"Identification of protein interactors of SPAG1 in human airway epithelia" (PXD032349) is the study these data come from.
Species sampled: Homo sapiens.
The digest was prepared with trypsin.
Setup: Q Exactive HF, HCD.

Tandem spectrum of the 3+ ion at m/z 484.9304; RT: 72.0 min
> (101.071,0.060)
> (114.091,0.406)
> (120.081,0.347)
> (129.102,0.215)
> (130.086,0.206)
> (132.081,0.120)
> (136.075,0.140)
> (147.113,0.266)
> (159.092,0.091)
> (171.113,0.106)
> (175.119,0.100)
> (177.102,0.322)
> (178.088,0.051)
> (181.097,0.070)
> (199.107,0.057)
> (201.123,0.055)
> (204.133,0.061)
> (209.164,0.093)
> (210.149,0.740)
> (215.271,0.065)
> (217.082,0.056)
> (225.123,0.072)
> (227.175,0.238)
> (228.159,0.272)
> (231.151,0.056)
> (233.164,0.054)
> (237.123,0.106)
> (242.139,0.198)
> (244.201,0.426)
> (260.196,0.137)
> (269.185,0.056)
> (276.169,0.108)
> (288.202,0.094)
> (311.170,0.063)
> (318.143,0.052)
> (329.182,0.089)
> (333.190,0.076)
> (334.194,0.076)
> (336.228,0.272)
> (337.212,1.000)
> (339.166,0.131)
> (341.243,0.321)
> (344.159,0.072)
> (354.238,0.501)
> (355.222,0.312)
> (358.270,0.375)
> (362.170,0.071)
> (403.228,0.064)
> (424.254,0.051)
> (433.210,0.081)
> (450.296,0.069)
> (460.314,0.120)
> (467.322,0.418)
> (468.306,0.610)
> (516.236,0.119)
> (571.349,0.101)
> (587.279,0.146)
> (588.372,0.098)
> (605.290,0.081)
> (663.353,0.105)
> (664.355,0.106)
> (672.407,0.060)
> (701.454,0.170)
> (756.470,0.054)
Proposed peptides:
  PTYATAM(ox)LQSLLK - 0.99
Modified residues: oxidation on M7
Monoisotopic mass: 1451.7694 Da
Source protein: Unconventional myosin-VI (MYO6, Q9UM54)
Location: 1282-1294
Annotated peaks:
- 147.113: y_1
- 129.102: y_1-H2O
- 130.086: y_1-NH3
- 701.454: y_6
- 587.279: b_6-H2O
- 136.075: Imm-Y
- 260.196: y_2
- 460.314: y_4
- 171.113: a_2
- 571.349: y_5-NH3
- 588.372: y_5
- 605.290: b_6
- 433.210: b_4
- 344.159: b_3-H2O
- 362.170: b_3
- 181.097: b_2-H2O
- 101.071: Imm-Q
- 199.107: b_2